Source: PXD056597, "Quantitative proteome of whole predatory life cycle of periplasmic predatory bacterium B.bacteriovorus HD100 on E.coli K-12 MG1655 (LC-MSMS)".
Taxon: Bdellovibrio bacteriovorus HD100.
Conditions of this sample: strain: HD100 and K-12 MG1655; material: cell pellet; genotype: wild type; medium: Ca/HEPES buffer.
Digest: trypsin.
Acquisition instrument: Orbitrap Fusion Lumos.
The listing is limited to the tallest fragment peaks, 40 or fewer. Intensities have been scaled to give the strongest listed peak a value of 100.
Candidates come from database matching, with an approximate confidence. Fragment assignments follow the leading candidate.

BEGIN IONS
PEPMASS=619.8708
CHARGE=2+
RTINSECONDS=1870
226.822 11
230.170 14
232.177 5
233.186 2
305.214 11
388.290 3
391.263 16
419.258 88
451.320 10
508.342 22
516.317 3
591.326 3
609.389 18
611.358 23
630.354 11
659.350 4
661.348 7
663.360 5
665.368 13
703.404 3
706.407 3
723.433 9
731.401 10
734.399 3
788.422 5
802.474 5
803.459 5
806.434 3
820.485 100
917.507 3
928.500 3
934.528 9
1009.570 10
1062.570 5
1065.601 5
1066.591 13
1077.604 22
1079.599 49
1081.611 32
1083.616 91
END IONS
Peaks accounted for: none made
Interpretation: no confident match
Measured neutral mass: 1237.727 Da